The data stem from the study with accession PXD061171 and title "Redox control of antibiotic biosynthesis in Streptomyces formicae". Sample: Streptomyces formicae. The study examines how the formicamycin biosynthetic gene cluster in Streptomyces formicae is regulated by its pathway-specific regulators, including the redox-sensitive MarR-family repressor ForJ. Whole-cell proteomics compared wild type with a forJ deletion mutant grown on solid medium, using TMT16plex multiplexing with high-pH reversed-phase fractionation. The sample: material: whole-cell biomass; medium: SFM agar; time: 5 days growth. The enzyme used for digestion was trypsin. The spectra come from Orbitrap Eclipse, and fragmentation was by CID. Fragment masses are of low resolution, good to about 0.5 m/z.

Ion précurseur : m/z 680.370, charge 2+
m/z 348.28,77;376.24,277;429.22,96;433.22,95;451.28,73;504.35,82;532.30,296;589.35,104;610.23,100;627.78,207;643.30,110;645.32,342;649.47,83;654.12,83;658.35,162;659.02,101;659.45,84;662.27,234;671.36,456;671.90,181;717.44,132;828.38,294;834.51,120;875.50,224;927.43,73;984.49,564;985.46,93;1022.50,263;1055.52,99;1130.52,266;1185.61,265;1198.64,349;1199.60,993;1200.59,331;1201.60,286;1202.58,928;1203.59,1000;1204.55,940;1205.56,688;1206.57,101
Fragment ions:
a1 348.28
b1 376.24
b2 433.22
a3 504.35
b3 532.30
b4 589.35
y5 643.30
p-18^2 671.36
b5 717.44
y7 828.38
b7 875.50
y8 927.43
y9 984.49
y9 iso1 985.46
b8 1022.50
b9 1185.61
Rank 1: [+304.2071]-AGVGQGTFYR
Confidence: high, 99%
PTMs: a TMTpro tag on the N-terminus; Formula: C55[13C]7H95N15[15N]2O17; Intensity explained: 30%; Bond coverage: 8 of 9; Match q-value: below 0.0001; Species: Streptomyces formicae; Precursor neutral mass: 1358.725 Da